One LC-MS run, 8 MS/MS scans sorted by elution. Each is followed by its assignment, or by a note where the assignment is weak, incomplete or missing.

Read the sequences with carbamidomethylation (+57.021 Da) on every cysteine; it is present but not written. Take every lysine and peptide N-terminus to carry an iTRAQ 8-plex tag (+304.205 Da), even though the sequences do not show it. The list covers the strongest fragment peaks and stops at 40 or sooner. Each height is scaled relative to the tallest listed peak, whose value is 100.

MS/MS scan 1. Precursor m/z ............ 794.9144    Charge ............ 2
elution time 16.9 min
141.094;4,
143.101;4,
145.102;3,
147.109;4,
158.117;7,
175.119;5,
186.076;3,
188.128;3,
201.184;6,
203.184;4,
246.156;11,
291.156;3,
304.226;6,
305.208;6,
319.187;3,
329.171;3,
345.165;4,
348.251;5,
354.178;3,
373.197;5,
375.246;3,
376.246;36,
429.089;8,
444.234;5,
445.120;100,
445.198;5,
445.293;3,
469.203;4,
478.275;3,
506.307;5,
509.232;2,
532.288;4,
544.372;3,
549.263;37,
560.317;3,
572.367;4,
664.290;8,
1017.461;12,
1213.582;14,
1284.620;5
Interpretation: APVPGAQN(deam)SSEAR [very high]
Chemical formula: C59[13C]7H109N20[15N]O24 | Monoisotopic mass: 1587.8160 Da | Share of listed intensity explained: 42% | Protein match: Stomatin-like protein 2, mitochondrial (Stoml2, Q4FZT0) | Stretches of unproven order: P2-V3, P4-Q7, S9-E11
Peaks accounted for:
175.12,y1
246.16,y2
549.26,y5
664.29,y6
1017.46,y10
509.23,y10²⁺
1213.58,y12
376.25,b1
572.37,b3
348.25,a1
544.37,a3
354.18,internal PGAQ
469.20,internal PGAQN(deam)
305.21,tag ion

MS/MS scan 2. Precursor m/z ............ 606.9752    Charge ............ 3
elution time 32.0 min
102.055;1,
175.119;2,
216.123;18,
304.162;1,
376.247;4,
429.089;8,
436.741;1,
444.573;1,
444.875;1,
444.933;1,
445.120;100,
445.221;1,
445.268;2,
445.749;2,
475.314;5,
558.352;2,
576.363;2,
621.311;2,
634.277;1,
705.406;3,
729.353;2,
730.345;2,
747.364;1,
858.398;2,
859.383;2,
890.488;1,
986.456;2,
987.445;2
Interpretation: AVTEQGAE(-h2o)LSNEER [high]
Chemical formula: C68[13C]7H123N22[15N]O29 | Monoisotopic mass: 1817.9062 Da | Share of listed intensity explained: 19% | Protein match: 14-3-3 protein theta (Ywhaq, P68255) | Stretches of unproven order: S10-E12
Peaks accounted for:
175.12,y1
304.16,y2
634.28,y5
747.36,y6
858.40,y7
986.46,y9
376.25,b1
475.31,b2
576.36,b3
705.41,b4
890.49,b6
729.35,y6-H2O
730.35,y6-NH3
558.35,b3-H2O
102.06,immonium E
987.45,y9+i

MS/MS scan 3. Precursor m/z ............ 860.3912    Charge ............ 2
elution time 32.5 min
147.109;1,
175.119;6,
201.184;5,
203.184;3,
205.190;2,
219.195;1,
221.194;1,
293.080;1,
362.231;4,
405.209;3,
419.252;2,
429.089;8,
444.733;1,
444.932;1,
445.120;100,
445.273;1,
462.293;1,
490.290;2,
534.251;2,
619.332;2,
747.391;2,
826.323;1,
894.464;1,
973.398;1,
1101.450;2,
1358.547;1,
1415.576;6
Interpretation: GGAEQFM(diox)EETER [high]
Chemical formula: C63[13C]7H110N19[15N]O28S | Monoisotopic mass: 1718.7724 Da | Share of listed intensity explained: 19% | Protein match: T-complex protein 1 subunit eta (Cct7, A0A8I6AR12) | Stretches of unproven order: M7-E8, T10-E11
Peaks accounted for:
175.12,y1
405.21,y3
534.25,y4
826.32,y6
973.40,y7
1101.45,y8
1358.55,y11
362.23,b1
419.25,b2
490.29,b3
619.33,b4
747.39,b5
894.46,b6
462.29,a3

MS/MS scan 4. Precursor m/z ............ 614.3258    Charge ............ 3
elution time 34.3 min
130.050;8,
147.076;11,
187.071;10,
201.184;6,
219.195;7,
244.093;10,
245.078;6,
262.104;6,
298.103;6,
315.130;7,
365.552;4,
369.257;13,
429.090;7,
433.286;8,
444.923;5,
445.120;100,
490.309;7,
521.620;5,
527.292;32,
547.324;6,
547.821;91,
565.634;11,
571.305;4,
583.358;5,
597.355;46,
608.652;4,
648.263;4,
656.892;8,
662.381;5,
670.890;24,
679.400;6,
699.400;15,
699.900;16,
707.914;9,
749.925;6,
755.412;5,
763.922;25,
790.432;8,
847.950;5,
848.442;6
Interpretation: KQNDVFGEAD(-h2o)Q [very low]; or KQNDVFGE(-h2o)ADQ [very low]
Peaks accounted for (best match):
147.08,y1
244.09,y2
315.13,y3
648.26,y6
369.26,b1²⁺
433.29,b2²⁺
490.31,b3²⁺
547.82,b4²⁺
597.36,b5²⁺
670.89,b6²⁺
699.40,b7²⁺
763.92,b8²⁺
847.95,b10²⁺
130.05,y1-NH3
298.10,y3-NH3
662.38,b6-NH3²⁺
755.41,b8-NH3²⁺
790.43,b9-H2O²⁺
608.65,prec-NH3³⁺
187.07,internal GE
699.90,b7²⁺+i
848.44,b10²⁺+i

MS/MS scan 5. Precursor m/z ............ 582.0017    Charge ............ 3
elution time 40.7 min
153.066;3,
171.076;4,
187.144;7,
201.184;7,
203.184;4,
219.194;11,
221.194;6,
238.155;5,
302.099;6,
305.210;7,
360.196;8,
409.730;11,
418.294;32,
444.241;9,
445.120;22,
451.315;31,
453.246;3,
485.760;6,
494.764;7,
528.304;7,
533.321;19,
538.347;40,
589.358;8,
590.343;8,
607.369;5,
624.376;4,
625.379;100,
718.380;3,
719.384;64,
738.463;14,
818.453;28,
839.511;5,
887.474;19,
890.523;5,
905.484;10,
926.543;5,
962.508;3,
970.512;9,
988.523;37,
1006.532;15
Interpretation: IN(deam)GEVSTISSK [very high]
Chemical formula: C61[13C]14H130N18[15N]2O26 | Monoisotopic mass: 1742.9876 Da | Share of listed intensity explained: 75% | Protein match: CD2-associated protein (Cd2ap, F1LRS8) | Stretches of unproven order: none
Peaks accounted for:
451.32,y1
538.35,y2
625.38,y3
738.46,y4
839.51,y5
926.54,y6
418.29,b1
533.32,b2
590.34,b3
719.38,b4
818.45,b5
905.48,b6
1006.53,b7
607.37,y3-H2O
887.47,b6-H2O
988.52,b7-H2O
302.10,internal N(deam)GE
305.21,tag ion

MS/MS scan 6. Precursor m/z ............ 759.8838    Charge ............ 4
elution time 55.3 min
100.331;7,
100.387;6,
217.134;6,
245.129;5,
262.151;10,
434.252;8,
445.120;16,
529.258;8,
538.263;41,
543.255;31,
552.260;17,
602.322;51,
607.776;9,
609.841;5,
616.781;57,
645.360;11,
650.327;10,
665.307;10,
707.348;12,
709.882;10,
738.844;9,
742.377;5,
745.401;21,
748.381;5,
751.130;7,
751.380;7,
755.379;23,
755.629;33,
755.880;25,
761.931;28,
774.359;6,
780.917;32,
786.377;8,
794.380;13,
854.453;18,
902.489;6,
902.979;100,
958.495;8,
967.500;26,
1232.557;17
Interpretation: ETDGSET(-h2o)PEPFAAEAKFFTESR [low]; or ETDGSE(-h2o)TPEPFAAEAKFFTESR [very low]; or ETDGSETPE(-h2o)PFAAEAKFFTESR [very low]
Protein match: Staphylococcal nuclease domain-containing protein 1 (Snd1, Q66X93)
Peaks accounted for (best match):
262.15,y2
786.38,y6
609.84,y7²⁺
645.36,y8²⁺
709.88,y9²⁺
745.40,y10²⁺
780.92,y11²⁺
854.45,y12²⁺
902.98,y13²⁺
602.32,y13³⁺
967.50,y14²⁺
748.38,y17³⁺
434.25,b1
650.33,b3
707.35,b4
794.38,b5
1232.56,b9
958.50,y14-H2O²⁺
755.38,prec-H2O⁴⁺
755.63,prec-NH3⁴⁺
217.13,internal PF-CO
245.13,internal PF
755.88,prec-NH3⁴⁺+i

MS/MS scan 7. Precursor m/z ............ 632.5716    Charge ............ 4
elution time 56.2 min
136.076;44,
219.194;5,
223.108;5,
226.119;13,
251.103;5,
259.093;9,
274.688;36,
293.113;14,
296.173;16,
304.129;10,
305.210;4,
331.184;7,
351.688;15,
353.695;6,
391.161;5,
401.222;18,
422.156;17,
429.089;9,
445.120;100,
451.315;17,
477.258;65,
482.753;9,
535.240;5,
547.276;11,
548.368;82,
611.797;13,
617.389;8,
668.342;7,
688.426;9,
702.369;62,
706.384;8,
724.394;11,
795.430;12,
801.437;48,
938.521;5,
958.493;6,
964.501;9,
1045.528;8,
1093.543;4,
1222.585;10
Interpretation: unknown

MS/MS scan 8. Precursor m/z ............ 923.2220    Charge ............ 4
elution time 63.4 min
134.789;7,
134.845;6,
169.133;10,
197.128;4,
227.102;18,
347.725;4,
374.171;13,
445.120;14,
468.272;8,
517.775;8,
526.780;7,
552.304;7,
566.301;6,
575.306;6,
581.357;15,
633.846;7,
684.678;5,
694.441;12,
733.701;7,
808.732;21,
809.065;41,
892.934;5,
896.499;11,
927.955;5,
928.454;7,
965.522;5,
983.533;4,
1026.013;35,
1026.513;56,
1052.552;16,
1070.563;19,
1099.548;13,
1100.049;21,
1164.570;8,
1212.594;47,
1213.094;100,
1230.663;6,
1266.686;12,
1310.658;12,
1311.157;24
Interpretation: YILSDSSPVPEFPVAYLTSENRDVW(diox)AELR [very low]
Peaks accounted for:
927.96,y15²⁺
1026.01,y17²⁺
1099.55,y18²⁺
1212.59,y20²⁺
808.73,y20³⁺
1310.66,y22²⁺
468.27,b1
581.36,b2
694.44,b3
896.50,b5
983.53,b6
1070.56,b7
1266.69,b9
965.52,b6-H2O
1052.55,b7-H2O
374.17,internal PEF
809.07,y20³⁺+i
928.45,y15²⁺+i
1026.51,y17²⁺+i
1100.05,y18²⁺+i
1213.09,y20²⁺+i
1311.16,y22²⁺+i

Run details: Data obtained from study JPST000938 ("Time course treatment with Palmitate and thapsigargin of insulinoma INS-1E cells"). Species sampled: Rattus rattus. The sample: material: INS-1E insulinoma cells; strain: INS-1E. Cleavage enzyme: trypsin. Instrument: LTQ Orbitrap Velos, HCD.